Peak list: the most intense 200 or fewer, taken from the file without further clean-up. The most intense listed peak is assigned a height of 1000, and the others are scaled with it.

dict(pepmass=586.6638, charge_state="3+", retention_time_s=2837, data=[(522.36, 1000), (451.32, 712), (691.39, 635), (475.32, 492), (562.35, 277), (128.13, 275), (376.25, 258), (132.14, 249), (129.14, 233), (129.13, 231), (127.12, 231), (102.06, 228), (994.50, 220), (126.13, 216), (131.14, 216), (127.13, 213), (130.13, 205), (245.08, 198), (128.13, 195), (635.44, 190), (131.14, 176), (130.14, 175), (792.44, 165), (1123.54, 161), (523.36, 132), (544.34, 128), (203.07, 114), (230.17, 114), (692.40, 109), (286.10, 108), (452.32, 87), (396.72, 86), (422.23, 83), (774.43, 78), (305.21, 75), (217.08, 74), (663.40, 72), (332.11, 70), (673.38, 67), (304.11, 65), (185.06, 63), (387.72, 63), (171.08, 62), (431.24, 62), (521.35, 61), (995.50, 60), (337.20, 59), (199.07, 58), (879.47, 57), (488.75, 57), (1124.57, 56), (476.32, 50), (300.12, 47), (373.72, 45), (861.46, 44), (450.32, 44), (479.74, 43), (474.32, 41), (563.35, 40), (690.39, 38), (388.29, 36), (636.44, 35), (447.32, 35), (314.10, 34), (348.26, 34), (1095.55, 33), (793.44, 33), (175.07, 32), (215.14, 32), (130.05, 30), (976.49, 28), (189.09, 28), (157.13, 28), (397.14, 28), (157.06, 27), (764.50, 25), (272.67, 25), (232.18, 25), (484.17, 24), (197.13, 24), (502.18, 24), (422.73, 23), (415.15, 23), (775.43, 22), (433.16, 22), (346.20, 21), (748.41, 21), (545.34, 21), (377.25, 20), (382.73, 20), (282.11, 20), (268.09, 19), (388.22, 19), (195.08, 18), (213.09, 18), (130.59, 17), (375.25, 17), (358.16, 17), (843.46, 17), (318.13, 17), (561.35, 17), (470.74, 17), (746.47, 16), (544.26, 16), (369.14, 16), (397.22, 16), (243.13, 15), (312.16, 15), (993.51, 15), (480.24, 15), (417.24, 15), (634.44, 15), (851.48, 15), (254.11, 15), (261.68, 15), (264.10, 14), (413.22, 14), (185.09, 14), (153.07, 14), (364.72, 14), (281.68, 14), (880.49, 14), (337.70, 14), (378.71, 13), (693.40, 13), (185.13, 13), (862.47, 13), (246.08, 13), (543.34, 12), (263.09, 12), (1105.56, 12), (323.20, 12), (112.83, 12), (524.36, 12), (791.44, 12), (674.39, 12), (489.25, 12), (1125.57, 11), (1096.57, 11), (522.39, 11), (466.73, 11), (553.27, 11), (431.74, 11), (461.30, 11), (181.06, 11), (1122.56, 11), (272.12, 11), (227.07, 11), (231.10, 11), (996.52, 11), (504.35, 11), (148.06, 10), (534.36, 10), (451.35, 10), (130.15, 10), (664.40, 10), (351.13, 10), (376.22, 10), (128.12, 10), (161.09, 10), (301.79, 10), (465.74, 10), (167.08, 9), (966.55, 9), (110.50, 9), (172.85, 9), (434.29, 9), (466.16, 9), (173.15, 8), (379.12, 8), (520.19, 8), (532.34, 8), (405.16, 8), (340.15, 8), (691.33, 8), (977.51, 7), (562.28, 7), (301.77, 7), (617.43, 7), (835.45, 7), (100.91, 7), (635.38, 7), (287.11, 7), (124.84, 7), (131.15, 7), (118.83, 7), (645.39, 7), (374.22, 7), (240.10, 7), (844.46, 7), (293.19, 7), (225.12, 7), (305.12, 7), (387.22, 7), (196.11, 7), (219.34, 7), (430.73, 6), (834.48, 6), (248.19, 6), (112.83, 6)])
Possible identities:
#1 (tmtpro)-AVSETSDELAK(tmtpro): 99%
Modifications: a TMTpro tag on the N-terminus and a TMTpro tag on K11; Calculated monoisotopic mass: 1756.9704 Da; Mass error: -0.5 ppm; Explained intensity: 82%; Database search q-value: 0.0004; Precursor neutral mass: 1756.970 Da
Identified fragments:
y2	522.36
y1	451.32
b4	691.39
b2	475.32
b3	562.35
reporter	128.13
b1	376.25
reporter	132.14
reporter	129.14
reporter	129.13
reporter	127.12
E immonium	102.06
b7	994.50
reporter	126.13
reporter	131.14
reporter	127.13
reporter	130.13
int DE	245.08
reporter	128.13
y3	635.44
reporter	131.14
reporter	130.14
b5	792.44
b8	1123.54
y2 iso1	523.36
b3-H2O	544.34
int SD	203.07
b4 iso1	692.40
int TSD-H2O	286.10
y1 iso1	452.32
b5-H2O	774.43
whole tag	305.21
int SE	217.08
a4	663.40
int SDE	332.11
b4-H2O	673.38
int TSD	304.11
int SD-H2O	185.06
int TS-H2O	171.08
b7 iso1	995.50
int SE-H2O	199.07
b6	879.47
b2 iso1	476.32
int SET-H2O	300.12
b6-H2O	861.46
b3 iso1	563.35
y3 iso1	636.44
a2	447.32
int SDE-H2O	314.10
a1	348.26
a8	1095.55
b5 iso1	793.44
int SD-CO	175.07
int EL-CO	215.14
b7-H2O	976.49
int TS	189.09
int LA-CO	157.13
b5-H2O iso1	775.43
int ETSD	433.16
b3-H2O iso1	545.34
b1 iso1	377.25
int ET-H2O	213.09
int DEL	358.16
int SET	318.13
y4-H2O	746.47
int EL	243.13
a6	851.48
y2++	261.68
b4 iso2	693.40
int LA	185.13
int DE iso1	246.08
y2 iso2	524.36
b4-H2O iso1	674.39
int DE-H2O	227.07
int ET	231.10
y2-H2O	504.35
a3	534.36
reporter	130.15
a4 iso1	664.40
reporter	128.12
int TS-CO	161.09
y1-NH3	434.29
int SETS	405.16
int DEL-H2O	340.15
y3-H2O	617.43
int TSD-H2O iso1	287.11
reporter	131.15
int EL-H2O	225.12
int TSD iso1	305.12

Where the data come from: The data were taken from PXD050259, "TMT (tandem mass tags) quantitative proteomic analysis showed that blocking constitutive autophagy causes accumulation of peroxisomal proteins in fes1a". Species sampled: Arabidopsis thaliana. Nine-day-old seedlings were lysed in SDT buffer, digested with trypsin by FASP, and 100 µg peptides per sample were TMT-labelled. The pooled peptides were fractionated and analysed by LC-MS/MS on a Q Exactive HF. Sample details: material: seedlings; medium: MS solid medium. Digestion of the proteins employed trypsin. Fragment spectra were generated by HCD and measured on Q Exactive HF.